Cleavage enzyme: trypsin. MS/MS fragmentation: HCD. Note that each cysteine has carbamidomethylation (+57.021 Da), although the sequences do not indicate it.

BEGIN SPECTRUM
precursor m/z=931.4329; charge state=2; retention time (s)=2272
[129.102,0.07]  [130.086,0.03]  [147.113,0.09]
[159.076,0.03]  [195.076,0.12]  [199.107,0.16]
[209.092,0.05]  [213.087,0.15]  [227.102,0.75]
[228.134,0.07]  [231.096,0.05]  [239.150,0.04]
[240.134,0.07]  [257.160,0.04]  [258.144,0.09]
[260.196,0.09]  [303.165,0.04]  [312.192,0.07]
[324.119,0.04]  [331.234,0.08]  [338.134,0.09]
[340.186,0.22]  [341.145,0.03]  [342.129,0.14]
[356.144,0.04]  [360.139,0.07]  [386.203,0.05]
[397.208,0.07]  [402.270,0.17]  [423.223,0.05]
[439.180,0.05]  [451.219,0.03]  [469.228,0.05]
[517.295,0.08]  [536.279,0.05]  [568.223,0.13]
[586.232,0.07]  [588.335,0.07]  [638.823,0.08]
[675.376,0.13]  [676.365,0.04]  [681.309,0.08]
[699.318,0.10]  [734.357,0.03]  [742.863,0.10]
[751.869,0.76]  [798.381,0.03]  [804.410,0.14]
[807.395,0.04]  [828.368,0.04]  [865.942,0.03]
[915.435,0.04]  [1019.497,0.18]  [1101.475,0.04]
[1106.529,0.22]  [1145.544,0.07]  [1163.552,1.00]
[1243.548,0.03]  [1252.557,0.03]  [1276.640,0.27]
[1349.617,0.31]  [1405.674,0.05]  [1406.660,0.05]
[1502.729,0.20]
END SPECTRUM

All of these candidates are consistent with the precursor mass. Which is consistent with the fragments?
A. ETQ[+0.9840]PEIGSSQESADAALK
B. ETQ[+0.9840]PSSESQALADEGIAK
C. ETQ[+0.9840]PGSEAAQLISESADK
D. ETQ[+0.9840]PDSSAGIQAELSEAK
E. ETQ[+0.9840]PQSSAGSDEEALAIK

Option A.

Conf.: 0.99
Peak assignments:
129.102 y1-H2O
130.086 y1-NH3
147.113 y1
159.076 int(SA)
199.107 int(Q[+0.9840]P-CO)
213.087 b2-H2O
227.102 int(Q[+0.9840]P)
231.096 b2
240.134 int(IGS-H2O)
258.144 int(IGS)
260.196 y2
331.234 y3
338.134 int(Q[+0.9840]PE-H2O)
340.186 int(PEI)
342.129 b3-H2O
356.144 int(Q[+0.9840]PE)
360.139 b3
397.208 int(PEIG)
402.270 y4
439.180 b4-H2O
469.228 int(Q[+0.9840]PEI)
517.295 y5
568.223 b5-H2O
586.232 b5
588.335 y6
638.823 y13 2+
681.309 b6-H2O
699.318 b6
742.863 y15-H2O 2+
751.869 y15 2+
804.410 y8
915.435 y9-NH3
1019.497 y10
1106.529 y11
1145.544 y12-H2O
1163.552 y12
1276.640 y13
1405.674 y14
1502.729 y15